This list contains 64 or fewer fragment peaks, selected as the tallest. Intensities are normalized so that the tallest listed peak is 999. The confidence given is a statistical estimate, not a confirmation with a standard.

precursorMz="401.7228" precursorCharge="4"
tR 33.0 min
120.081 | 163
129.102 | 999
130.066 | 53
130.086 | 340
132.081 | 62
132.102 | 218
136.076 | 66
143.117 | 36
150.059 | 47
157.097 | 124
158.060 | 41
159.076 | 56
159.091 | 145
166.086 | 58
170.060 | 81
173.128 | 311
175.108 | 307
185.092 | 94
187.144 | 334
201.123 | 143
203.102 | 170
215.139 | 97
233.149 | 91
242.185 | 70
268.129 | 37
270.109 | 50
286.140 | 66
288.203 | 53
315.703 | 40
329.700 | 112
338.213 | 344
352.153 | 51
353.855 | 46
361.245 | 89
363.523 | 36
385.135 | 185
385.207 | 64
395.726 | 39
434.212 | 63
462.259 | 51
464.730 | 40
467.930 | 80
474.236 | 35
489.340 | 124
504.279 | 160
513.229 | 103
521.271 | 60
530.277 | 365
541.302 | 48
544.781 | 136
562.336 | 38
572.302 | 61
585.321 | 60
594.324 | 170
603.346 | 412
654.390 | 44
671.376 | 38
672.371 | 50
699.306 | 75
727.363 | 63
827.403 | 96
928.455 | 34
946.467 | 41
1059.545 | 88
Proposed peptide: TTTIKPGDDWKKTL, almost certain, 99%
Modifications: none
Molecular formula: C72H118N18O23
Monoisotopic mass: 1602.8617 Da
Mass error: +0.2 ppm
Share of listed intensity explained: 39%
Cleavages seen: 9 of 13
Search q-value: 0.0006
Protein: Probable ATP-dependent RNA helicase DDX6 (DDX6, P26196)
Location: 63-76
Organism: Homo sapiens
Specificity: one end was not made by the enzyme
Labelled peaks: y1 +L = 132.102, y2 +T = 233.149, y3 +K = 361.245, y4 +K = 489.340, y5(2+) +W = 338.213, y6(2+) +D = 395.726, y9 +PGD = 1059.545, y9(2+) = 530.277, y9(3+) = 353.855, y10(2+) +K = 594.324, y12(3+) +TI = 467.930, b2 +TT = 203.102, y2-H2O = 215.139, y5-NH3(2+) = 329.700, y9-H2O(2+) = 521.271, y10-H2O(2+) = 585.321, b2-H2O = 185.092, b3-H2O = 286.140, a2 = 175.108, int(PGD) = 270.109, int(PGDD) = 385.135, int(PGDDWK) = 699.306, imm. W = 159.091

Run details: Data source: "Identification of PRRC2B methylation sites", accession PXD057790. In terms of species, the sample is from Homo sapiens. Enzyme: chymotrypsin. Precursors were fragmented using HCD; instrument: Q Exactive.